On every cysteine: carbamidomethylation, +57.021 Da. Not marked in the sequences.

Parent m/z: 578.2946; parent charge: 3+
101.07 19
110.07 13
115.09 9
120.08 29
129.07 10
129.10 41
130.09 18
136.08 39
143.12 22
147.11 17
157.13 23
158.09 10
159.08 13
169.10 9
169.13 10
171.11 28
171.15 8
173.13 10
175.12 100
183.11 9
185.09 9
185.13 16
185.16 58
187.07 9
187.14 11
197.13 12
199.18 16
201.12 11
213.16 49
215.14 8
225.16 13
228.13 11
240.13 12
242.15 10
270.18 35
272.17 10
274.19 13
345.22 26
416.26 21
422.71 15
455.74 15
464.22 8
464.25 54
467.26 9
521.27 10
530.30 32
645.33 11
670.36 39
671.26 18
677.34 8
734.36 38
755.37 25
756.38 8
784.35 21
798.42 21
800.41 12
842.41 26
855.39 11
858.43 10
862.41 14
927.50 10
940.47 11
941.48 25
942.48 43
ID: IGVLTSGGDAQGM(ox)NAAVR [99%]
Mods: oxidation on M13 | Calculated monoisotopic mass: 1731.8574 Da | Error: +2.6 ppm | Intensity explained: 35% | Order taken from the database: I1-G2, L4-D9
Peak identities: immonium Q 101.07; a2 143.12; y1-NH3 158.09; b2 171.11; y1 175.12; AAV internal 242.15; b3 270.18; y2 274.19; y3 345.22; y4 416.26; y5 530.30; y7-CH4SO 670.36; y6 677.34; y7 734.36; y8-CH4SO 798.42; b9 800.41; y8 862.41

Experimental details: Recorded for this sample: organism: Homo sapiens; material: ancient dental calculus; protein fraction: insoluble (GuHCl). Proteolysis was carried out with trypsin.